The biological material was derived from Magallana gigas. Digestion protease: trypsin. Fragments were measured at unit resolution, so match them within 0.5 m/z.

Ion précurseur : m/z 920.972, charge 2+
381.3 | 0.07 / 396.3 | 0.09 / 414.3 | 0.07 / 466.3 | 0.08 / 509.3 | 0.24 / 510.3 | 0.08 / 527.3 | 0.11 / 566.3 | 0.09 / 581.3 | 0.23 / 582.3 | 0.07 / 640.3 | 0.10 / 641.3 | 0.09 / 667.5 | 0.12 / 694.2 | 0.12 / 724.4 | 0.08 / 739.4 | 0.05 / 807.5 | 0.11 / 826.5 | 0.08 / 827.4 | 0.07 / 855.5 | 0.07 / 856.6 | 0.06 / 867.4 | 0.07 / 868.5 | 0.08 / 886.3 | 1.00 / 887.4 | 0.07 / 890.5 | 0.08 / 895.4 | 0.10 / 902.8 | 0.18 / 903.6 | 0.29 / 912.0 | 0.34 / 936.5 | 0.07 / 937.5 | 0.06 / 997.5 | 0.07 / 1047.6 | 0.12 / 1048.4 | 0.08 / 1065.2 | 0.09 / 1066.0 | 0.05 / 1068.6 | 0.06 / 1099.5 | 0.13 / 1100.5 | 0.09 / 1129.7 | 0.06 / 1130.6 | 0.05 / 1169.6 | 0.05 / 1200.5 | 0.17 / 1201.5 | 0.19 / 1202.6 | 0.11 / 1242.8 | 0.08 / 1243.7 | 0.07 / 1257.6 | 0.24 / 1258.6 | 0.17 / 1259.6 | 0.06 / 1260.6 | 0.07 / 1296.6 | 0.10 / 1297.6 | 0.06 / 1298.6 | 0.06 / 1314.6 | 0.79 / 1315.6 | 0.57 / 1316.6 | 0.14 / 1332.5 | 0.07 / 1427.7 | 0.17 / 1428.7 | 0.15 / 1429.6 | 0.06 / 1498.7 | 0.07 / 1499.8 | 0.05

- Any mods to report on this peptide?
  No.

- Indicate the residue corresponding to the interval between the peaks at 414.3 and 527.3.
  A residue mass of 113.1, that of leucine or isoleucine (L/I), matches the observed gap of 113.0.

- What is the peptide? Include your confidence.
  LGTAAIGGTYELIDFDGK
Assignment confidence: 99%

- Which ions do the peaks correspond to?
  1314.6 y12, 1315.6 y12 13C, 912.0 precursor-H2O²⁺, 1257.6 y11, 509.3 b6-H2O, 581.3 y5, 1427.7 y13, 1200.5 y10, 1258.6 y11 13C, 1428.7 y13 13C, 1099.5 y9, 694.2 y6, 807.5 y7, 527.3 b6, 1296.6 y12-H2O, 641.3 b8, 566.3 b7-H2O, 396.3 b5-H2O, 1100.5 y9 13C, 510.3 b6-H2O 13C, 724.4 b9-H2O, 466.3 y4, 936.5 y8, 1260.6 b13, 855.5 y17-H2O²⁺, 1498.7 y14, 414.3 b5, 582.3 y5 13C, 1129.7 b12-H2O, 937.5 y8 13C, 1130.6 b12-H2O 13C, 1499.8 y14 13C

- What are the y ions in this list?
  y4, y5, y6, y7, y8, y9, y10, y11, y12, y13 and y14.

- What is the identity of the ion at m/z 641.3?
  At m/z 641.3: b8, corresponding to the first 8 residues (LGTAAIGG), charge 1+.

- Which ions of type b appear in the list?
  b5, b6, b8 and b13.

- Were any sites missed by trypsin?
  None were missed.